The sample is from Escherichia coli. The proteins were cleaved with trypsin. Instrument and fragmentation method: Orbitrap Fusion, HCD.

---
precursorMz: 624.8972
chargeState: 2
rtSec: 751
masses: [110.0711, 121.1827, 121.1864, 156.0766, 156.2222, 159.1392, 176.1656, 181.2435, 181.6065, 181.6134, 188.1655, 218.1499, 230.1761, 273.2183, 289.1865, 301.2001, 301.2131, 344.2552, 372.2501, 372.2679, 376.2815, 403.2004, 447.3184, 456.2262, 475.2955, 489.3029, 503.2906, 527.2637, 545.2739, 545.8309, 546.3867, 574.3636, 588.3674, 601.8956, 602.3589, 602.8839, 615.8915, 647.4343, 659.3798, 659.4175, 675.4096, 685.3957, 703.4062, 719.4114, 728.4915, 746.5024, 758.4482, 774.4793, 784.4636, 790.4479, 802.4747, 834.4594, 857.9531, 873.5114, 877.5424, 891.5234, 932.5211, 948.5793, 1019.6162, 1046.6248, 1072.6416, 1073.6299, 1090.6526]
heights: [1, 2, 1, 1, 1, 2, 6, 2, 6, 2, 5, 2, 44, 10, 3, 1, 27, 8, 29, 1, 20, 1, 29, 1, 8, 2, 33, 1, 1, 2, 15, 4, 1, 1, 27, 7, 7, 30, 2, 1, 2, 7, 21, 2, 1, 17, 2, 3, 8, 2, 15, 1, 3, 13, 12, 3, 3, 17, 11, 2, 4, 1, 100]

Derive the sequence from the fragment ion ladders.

The neutral mass of the precursor (m/z 624.8972, 2+) is 1247.780 Da.

y ladder, starting at 19.018 for water plus a proton, read from the C-terminus:
y1 376.2815: +357.2637 = K(+229.16)
y2 447.3184: +71.0369 = A
y3 546.3867: +99.0683 = V
y4 647.4343: +101.0476 = T
y5 746.5024: +99.0681 = V
y6 877.5424: +131.0400 = M
y7 948.5793: +71.0369 = A
Gap between the last y ion and the whole peptide (MH+): 300.21 = A with the terminal +229.16

With a proton (1.007) as the starting point, the b ladder from the N-terminus reads:
b1 301.2131: +300.2058 = A with the terminal +229.16
b2 372.2501: +71.0370 = A
b3 503.2906: +131.0405 = M
b4 602.3589: +99.0683 = V
b5 703.4062: +101.0473 = T
b6 802.4747: +99.0685 = V
b7 873.5114: +71.0367 = A
Last b -> MH+ - H2O (whole peptide): 357.27 = K(+229.16)

Matched to [+229.1629]-AAMVTVAK[+229.1629], 1247.768 Da calc.

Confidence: confident
Ions assigned: 273.2183 a(1) | 301.2131 b(1) | 344.2552 a(2) | 372.2501 b(2) | 376.2815 y(1) | 447.3184 y(2) | 475.2955 a(3) | 503.2906 b(3) | 546.3867 y(3) | 574.3636 a(4) | 602.3589 b(4) | 615.8915 parent-H2O++ | 647.4343 y(4) | 675.4096 a(5) | 685.3957 b(5)-H2O | 703.4062 b(5) | 728.4915 y(5)-H2O | 746.5024 y(5) | 774.4793 a(6) | 784.4636 b(6)-H2O | 802.4747 b(6) | 873.5114 b(7) | 877.5424 y(6) | 948.5793 y(7)